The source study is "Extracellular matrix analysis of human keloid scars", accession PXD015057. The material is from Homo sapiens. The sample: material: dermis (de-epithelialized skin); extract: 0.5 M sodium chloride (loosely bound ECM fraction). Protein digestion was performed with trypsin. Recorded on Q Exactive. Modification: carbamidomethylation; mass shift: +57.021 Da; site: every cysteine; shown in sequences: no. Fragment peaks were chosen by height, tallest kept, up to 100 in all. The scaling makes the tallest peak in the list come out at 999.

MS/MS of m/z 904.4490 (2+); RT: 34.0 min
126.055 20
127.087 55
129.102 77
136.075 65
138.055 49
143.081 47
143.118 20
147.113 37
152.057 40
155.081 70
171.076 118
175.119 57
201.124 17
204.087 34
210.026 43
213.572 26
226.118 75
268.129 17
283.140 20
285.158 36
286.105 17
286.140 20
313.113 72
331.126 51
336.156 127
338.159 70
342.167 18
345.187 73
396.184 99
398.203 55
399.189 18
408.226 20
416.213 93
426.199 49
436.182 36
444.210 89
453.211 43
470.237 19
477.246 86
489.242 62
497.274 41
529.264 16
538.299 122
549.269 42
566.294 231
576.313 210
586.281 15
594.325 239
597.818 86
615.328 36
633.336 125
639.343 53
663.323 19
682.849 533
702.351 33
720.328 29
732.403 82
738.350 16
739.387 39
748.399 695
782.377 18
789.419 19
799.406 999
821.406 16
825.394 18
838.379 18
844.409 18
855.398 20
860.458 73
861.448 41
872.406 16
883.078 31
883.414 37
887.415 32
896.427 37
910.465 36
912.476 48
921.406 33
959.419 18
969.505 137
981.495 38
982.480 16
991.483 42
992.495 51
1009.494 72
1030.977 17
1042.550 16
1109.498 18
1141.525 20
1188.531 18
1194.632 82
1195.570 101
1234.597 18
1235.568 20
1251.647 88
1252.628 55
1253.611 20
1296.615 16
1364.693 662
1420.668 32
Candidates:
1. GDTGLP(ox)GPQGIPGGVGSP(ox)GR 75%
2. something else 25%
Labelled peaks: [(127.087, "int GP-CO"), (143.081, "int P(ox)G-CO"), (155.081, "int GP"), (171.076, "int P(ox)G"), (175.119, "y1"), (226.118, "int PQ"), (268.129, "int P(ox)GP"), (283.140, "int GPQ"), (313.113, "b4-H2O"), (331.126, "b4"), (345.187, "y3"), (416.213, "a5"), (426.199, "b5-H2O"), (444.210, "b5"), (453.211, "int P(ox)GPQG"), (489.242, "y5"), (566.294, "int P(ox)GPQGI"), (597.818, "y13++"), (682.849, "y15++"), (702.351, "y8"), (739.387, "y16++"), (782.377, "y9-NH3"), (799.406, "y9"), (912.476, "y10"), (969.505, "y11"), (981.495, "a11"), (991.483, "b11-H2O"), (1009.494, "b11"), (1194.632, "y13"), (1251.647, "y14"), (1364.693, "y15")]